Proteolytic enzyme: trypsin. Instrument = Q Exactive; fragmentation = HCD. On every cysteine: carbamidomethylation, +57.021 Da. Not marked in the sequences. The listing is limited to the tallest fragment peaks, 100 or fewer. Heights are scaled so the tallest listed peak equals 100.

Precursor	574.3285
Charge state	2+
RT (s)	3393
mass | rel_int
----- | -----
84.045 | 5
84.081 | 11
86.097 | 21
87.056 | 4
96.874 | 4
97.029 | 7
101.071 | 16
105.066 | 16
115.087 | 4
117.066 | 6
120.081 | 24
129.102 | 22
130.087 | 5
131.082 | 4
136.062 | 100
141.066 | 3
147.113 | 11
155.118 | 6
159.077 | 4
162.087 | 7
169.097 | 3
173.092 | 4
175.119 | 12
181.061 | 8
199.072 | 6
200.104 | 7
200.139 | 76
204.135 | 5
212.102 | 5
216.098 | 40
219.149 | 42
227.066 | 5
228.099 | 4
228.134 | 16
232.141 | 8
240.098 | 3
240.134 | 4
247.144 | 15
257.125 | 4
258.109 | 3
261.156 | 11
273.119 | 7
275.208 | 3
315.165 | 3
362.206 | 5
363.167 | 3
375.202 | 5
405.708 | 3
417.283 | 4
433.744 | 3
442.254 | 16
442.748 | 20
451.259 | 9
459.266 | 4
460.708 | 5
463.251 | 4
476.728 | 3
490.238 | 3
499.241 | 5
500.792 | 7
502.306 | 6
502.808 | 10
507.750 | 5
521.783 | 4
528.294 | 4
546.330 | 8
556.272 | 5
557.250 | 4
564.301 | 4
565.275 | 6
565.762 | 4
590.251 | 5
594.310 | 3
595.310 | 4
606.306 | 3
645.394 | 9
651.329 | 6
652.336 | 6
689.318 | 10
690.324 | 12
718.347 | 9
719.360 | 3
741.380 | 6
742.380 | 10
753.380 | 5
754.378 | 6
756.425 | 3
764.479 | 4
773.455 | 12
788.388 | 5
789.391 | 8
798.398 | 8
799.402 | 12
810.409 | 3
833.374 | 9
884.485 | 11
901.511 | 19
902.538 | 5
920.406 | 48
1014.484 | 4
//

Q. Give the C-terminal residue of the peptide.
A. The residue is lysine (K).

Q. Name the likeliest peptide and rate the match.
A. FVQQVEAAKK
Chance of being right: 99%
Next best: none

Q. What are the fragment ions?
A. y1 at 147.113 | y2 at 275.208 | y4 at 417.283 | y5 at 546.330 | y6 at 645.394 | y7 at 773.455 | y8 at 901.511 | y8^2 at 451.259 | y9^2 at 500.792 | b2 at 247.144 | b3 at 375.202 | y1-H2O at 129.102 | y1-NH3 at 130.087 | y7-NH3 at 756.425 | y8-NH3 at 884.485 | y8-H2O^2 at 442.254 | y8-NH3^2 at 442.748 | a2 at 219.149 | E-H2O immonium at 84.045 | K-NH3 immonium at 84.081 | Q immonium at 101.071 | F immonium at 120.081

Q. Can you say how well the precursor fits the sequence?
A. The theoretical m/z is 574.3271, which gives an error of +2.4 ppm.

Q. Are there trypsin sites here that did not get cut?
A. The peptide has 1, after K9.

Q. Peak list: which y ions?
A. y1, y2, y4, y5, y6, y7, y8 and y9.